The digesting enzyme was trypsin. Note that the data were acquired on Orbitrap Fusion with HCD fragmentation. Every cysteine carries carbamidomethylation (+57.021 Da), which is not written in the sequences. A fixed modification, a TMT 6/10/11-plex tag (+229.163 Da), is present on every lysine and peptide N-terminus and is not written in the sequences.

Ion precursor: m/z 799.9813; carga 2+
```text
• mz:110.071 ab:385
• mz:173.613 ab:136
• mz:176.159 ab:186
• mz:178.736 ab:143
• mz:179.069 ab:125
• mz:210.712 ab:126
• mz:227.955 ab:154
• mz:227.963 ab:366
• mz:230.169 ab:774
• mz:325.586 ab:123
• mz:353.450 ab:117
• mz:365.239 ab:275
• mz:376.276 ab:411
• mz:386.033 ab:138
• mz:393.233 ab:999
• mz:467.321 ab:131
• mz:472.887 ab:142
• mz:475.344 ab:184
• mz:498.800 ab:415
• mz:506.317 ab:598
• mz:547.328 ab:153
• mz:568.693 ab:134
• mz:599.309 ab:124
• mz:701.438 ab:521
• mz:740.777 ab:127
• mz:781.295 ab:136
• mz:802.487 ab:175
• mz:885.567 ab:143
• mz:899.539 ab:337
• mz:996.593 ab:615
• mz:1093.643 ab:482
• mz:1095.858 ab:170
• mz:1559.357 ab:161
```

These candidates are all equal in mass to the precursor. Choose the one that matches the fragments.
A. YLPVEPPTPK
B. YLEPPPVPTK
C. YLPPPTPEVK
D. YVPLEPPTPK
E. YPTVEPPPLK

It is C, YLPPPTPEVK. In terms of matched b and y ions, the counts are 7 for A, 5 for B, 11 for C, 2 for D and 2 for E.

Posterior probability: 0.99
Peak assignments: 230.169 -> whole tag, 365.239 -> a_1, 376.276 -> y_1, 393.233 -> b_1, 475.344 -> y_2, 498.800 -> y_7(2+), 506.317 -> b_2, 547.328 -> y_8(2+), 701.438 -> y_4, 802.487 -> y_5, 899.539 -> y_6, 996.593 -> y_7, 1093.643 -> y_8